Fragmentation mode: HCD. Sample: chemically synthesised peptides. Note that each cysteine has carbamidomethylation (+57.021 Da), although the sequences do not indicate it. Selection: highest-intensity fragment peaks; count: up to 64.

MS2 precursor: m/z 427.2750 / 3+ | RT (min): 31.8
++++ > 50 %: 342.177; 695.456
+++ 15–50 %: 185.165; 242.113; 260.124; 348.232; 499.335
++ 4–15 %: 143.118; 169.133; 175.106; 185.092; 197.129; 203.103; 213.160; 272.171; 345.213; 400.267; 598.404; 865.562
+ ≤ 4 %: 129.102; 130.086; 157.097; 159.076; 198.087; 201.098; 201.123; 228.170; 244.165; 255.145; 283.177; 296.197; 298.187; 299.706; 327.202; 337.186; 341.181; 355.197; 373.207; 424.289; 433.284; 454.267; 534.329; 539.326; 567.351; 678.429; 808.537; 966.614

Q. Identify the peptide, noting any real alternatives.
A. LVTTGIPVVKPR (prob. 99%)

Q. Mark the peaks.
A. 695.46 is y6; 185.17 is a2; 348.23 is y6²⁺; 242.11 is int TTG-H2O; 260.12 is int TTG; 499.34 is y4; 213.16 is b2; 865.56 is y8; 203.10 is int TT; 598.40 is y5; 197.13 is int PV; 272.17 is y2; 185.09 is int TT-H2O; 169.13 is int PV-CO; 400.27 is y3; 175.11 is int TT-CO; 296.20 is b3-H2O; 678.43 is y6-NH3; 373.21 is int TTGI; 567.35 is b6-H2O; 534.33 is y10²⁺; 201.12 is int VT; 299.71 is y5²⁺; 424.29 is int PVVK; 966.61 is y9; 433.28 is y8²⁺; 228.17 is int VK; 808.54 is y7; 454.27 is b5-H2O; 159.08 is int TG; 255.15 is y2-NH3

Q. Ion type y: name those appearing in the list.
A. y2, y3, y4, y5, y6, y7, y8, y9 and y10.

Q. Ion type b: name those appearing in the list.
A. b2.